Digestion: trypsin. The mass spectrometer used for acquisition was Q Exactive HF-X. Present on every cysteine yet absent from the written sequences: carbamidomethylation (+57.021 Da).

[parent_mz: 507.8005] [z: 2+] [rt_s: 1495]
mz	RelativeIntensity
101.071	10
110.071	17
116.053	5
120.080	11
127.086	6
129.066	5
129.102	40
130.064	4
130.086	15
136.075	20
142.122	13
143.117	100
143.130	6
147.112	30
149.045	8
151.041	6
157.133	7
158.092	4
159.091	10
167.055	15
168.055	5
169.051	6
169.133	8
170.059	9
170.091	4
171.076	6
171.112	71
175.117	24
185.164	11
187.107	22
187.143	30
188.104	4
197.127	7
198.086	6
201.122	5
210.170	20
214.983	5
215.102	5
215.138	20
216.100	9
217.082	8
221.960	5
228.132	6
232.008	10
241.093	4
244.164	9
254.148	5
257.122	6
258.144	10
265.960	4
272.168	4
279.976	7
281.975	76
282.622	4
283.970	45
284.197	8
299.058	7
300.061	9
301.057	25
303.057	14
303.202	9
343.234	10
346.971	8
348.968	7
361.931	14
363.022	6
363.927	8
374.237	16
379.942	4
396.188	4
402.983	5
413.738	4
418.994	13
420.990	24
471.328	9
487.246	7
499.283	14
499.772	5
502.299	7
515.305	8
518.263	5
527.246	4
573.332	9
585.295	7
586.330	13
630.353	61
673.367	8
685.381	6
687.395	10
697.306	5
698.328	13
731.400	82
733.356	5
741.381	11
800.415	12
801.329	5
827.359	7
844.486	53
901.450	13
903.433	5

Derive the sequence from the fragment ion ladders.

The precursor appears at m/z 507.8005 with charge 2+; its neutral mass is 1013.586 Da.

y series from the C-terminal end, starting value H2O + H+ (19.018):
y1 147.112: +128.094 = K
y 303.202: +156.090 = a gap (could be R, or G + V, in either order)
y 374.237: +71.035 = A
y 502.299: +128.062 = Q
y 573.332: +71.033 = A
y 630.353: +57.021 = G
y 731.400: +101.047 = T
y 844.486: +113.086 = L/I
Final y -> MH+: 170.11 = a gap (could be A + V, or G + L/I, in either order)

For the b series, read from the N-terminus and start from a proton (1.007):
b2 171.112: +170.105 = a gap (could be A + V, or G + L/I, in either order)
b3 284.197: +113.085 = L/I

That gives <gap 170.105>LTGAQA<gap 156.090>K; these steps do not settle the rest. L is written for L/I.

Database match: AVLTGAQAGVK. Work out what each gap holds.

170.105: AV, 170.106 by calculation
156.090: GV, 156.090 by calculation
Total: 1013.587 Da calculated, 1013.586 Da from the precursor.

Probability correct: 0.99
Peak identities:
101.071 → imm. Q
129.102 → y1-H2O
130.086 → y1-NH3
143.117 → a2
147.112 → y1
171.112 → b2
228.132 → int AGV
257.122 → int GAQ
284.197 → b3
303.202 → y3
374.237 → y4
413.738 → y9-H2O²⁺
499.283 → p-NH3²⁺
502.299 → y5
573.332 → y6
630.353 → y7
731.400 → y8
844.486 → y9